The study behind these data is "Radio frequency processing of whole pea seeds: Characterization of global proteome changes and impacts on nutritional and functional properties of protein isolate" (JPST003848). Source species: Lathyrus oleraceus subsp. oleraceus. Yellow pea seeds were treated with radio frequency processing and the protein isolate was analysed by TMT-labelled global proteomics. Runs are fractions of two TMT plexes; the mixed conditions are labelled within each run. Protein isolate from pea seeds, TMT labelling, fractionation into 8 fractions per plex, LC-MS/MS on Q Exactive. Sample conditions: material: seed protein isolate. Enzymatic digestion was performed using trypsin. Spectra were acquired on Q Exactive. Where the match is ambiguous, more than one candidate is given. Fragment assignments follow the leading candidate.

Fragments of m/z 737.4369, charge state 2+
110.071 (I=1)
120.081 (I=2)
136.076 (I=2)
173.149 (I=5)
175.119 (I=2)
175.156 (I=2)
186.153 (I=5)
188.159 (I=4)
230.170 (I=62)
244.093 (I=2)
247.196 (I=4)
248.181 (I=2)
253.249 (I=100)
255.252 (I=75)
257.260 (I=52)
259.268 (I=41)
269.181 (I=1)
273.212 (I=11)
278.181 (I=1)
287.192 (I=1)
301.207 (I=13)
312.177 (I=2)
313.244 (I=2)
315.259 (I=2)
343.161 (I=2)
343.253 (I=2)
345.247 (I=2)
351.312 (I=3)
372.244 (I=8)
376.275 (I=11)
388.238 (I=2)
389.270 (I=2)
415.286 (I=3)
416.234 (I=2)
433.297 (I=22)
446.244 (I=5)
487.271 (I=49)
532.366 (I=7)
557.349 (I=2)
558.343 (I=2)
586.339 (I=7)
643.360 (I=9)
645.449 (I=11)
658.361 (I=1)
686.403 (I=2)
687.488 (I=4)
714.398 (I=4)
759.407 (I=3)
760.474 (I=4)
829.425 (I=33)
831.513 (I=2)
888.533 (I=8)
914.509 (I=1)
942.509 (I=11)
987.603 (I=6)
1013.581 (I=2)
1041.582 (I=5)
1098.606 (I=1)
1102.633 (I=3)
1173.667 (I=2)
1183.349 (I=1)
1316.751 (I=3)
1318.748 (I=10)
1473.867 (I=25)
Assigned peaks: [(376.275, "y1 +K(+229.16)"), (433.297, "y2 +G"), (532.366, "y3 +V"), (645.449, "y4 +L"), (760.474, "y5 +D"), (831.513, "y6 +A"), (888.533, "y7 +G"), (987.603, "y8 +V"), (1102.633, "y9 +D"), (1173.667, "y10 +A"), (301.207, "b1 +(+229.16)-A"), (372.244, "b2 +A"), (487.271, "b3 +D"), (586.339, "b4 +V"), (643.360, "b5 +G"), (714.398, "b6 +A"), (829.425, "b7 +D"), (942.509, "b8 +L"), (1041.582, "b9 +V"), (1098.606, "b10 +G"), (415.286, "y2-H2O"), (273.212, "a1"), (558.343, "a4"), (686.403, "a6"), (914.509, "a8"), (1013.581, "a9"), (1473.867, "precursor"), (244.093, "GAD internal"), (343.161, "ADVG internal"), (230.170, "tag ion")]
Best candidate: (+229.16)-AADVGADLVGK(+229.16)
Certainty: 0.99
Modifications: a TMT 6/10/11-plex tag on the N-terminus and a TMT 6/10/11-plex tag on K11; Calculated mass: 1472.8604 Da; Mass error: -0.8 ppm; Share of listed intensity explained: 49%; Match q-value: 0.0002; Residues whose order the peaks leave open: none